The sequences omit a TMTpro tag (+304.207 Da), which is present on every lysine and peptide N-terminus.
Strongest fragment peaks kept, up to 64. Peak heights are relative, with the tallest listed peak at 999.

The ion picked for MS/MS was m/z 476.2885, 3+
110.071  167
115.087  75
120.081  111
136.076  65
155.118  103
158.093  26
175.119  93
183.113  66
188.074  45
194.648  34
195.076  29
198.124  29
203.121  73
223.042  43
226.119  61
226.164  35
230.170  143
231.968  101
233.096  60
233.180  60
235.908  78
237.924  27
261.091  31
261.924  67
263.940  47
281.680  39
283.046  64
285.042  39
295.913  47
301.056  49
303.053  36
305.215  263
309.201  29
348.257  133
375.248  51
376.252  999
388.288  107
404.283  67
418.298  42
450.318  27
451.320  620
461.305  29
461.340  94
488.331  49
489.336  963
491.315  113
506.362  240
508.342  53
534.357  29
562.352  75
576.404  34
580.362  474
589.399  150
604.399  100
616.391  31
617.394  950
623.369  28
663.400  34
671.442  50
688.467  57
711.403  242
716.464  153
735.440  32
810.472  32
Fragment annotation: 451.320 is y1 +K; 226.164 is y1^2; 580.362 is y2 +E; 711.403 is y3 +M; 810.472 is y4 +V; 376.252 is b1 +A; 489.336 is b2 +L; 617.394 is b3 +Q; 716.464 is b4 +V; 562.352 is y2-H2O; 281.680 is y2-H2O^2; 348.257 is a1; 461.340 is a2; 589.399 is a3; 688.467 is a4; 233.096 is int ME-CO; 261.091 is int ME; 305.215 is whole tag
Rank 1: ALQVMEK 0.99
Molecular formula: C51[13C]14H113N11[15N]4O17S | Calculated monoisotopic mass: 1425.8511 Da | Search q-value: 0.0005 | Protein match: Small ribosomal subunit protein mS27 (MRPS27, Q92552) | Location: 259-265 | Taxon: Homo sapiens | Precursor neutral mass: 1425.844 Da | Residues whose order the peaks leave open: none

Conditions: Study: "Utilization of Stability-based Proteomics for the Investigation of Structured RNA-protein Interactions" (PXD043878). Source species: Homo sapiens. Sample conditions: strain: LNCaP; material: nuclear lysate. The digest was prepared with trypsin. These are HCD spectra acquired on Orbitrap Exploris 480.